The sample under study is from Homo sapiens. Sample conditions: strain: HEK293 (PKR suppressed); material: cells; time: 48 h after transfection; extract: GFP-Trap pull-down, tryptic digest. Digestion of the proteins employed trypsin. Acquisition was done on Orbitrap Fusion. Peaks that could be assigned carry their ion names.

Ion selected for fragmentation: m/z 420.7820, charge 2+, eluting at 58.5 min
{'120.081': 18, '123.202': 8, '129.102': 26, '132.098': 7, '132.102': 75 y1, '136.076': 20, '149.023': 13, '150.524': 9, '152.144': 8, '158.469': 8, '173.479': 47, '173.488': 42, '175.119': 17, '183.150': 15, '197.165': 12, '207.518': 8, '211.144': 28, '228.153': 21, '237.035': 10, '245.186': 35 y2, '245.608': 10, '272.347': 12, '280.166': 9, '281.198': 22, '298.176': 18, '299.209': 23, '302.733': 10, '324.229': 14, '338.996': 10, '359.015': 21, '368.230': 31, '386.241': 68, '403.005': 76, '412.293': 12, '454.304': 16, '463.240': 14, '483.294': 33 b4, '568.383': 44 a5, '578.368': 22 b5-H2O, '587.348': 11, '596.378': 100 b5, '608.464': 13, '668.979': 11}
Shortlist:
1) QQLILII [80%]
2) something else [20%]
Observed mass: 839.549 Da